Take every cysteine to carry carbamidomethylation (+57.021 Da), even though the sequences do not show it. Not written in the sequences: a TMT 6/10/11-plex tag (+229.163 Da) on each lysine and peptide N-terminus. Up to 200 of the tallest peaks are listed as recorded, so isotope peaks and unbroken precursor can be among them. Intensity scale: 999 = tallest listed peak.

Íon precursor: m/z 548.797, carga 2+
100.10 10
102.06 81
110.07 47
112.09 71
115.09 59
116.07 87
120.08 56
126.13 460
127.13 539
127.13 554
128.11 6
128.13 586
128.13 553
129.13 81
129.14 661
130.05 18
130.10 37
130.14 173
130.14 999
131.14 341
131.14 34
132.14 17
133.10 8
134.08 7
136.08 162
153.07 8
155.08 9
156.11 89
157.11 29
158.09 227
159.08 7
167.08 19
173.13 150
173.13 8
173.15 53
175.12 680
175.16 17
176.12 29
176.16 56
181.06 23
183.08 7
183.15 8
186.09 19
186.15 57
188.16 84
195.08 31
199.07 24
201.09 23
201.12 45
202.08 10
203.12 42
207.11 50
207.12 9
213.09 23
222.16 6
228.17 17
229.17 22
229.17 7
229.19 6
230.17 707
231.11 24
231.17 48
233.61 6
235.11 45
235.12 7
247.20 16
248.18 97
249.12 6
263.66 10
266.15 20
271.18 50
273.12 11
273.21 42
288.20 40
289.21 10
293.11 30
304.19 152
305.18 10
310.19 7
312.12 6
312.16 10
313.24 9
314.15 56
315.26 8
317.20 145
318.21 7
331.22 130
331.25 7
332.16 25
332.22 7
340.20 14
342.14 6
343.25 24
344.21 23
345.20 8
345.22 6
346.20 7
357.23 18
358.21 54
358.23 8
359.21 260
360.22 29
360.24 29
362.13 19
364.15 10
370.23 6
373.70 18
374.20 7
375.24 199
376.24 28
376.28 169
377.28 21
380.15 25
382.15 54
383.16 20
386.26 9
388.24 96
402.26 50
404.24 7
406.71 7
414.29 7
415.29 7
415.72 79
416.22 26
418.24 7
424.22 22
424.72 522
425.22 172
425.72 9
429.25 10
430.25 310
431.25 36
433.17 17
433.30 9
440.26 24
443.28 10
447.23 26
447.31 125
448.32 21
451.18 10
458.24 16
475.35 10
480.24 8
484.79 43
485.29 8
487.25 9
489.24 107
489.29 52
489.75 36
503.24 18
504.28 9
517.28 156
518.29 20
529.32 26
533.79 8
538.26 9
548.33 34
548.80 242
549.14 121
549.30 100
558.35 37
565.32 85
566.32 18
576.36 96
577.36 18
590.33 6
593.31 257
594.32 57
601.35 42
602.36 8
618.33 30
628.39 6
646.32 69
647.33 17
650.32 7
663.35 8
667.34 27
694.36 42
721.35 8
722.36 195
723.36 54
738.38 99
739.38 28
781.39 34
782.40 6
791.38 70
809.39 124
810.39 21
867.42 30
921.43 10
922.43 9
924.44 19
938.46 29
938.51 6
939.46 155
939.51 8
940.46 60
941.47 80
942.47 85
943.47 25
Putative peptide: EAYESLR (prob. 0.99)
Mods: only the fixed ones
Calculated mass: 1095.5763 Da
Matched intensity: 65%
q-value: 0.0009
Taxon: Emiliania huxleyi
Neutral mass: 1095.579 Da
Order not fixed by the main ion series: none
Marked peaks: 130.14 tag reporter, 230.17 whole tag, 175.12 y(1), 129.14 tag reporter, 128.13 tag reporter, 127.13 tag reporter, 128.13 tag reporter, 127.13 tag reporter, 126.13 tag reporter, 131.14 tag reporter, 430.25 b(2), 359.21 b(1), 593.31 b(3), 548.80 parent++, 158.09 y(1)-NH3, 375.24 y(3), 722.36 b(4), 130.14 tag reporter, 136.08 Y immonium, 331.22 a(1), 809.39 b(5), 549.30 parent++ iso1, 738.38 y(6), 565.32 a(3), 102.06 E immonium, 129.13 tag reporter, 112.09 R-NH3 immonium, 791.38 b(5)-H2O, 594.32 b(3) iso1, 723.36 b(4) iso1, 358.21 y(3)-NH3, 271.18 y(2)-NH3, 402.26 a(2), 231.17 whole tag iso1, 694.36 a(4), 288.20 y(2), 431.25 b(2) iso1, 131.14 tag reporter, 781.39 a(5), 157.11 y(1)-H2O, 176.12 y(1) iso1, 360.22 b(1) iso1, 739.38 y(6) iso1, 376.24 y(3) iso1, 667.34 y(5), 380.15 internal YES, 810.39 b(5) iso1, 362.13 internal YES-H2O, 357.23 y(3)-H2O, 566.32 a(3) iso1, 132.14 tag reporter iso1, 364.15 internal AYE, 451.18 internal AYES, 289.21 y(2) iso1, 504.28 y(4), 487.25 y(4)-NH3, 358.23 y(3)-H2O iso1, 721.35 y(6)-NH3, 650.32 y(5)-NH3, 332.22 a(1) iso1, 782.40 a(5) iso1

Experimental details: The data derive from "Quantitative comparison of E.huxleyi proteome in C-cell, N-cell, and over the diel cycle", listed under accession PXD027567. Sample source (organism): Emiliania huxleyi. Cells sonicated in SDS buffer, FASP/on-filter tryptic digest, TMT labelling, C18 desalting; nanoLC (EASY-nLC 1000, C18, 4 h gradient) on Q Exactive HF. Digestion protease: trypsin. Tandem mass spectra were obtained on Q Exactive HF by means of HCD fragmentation.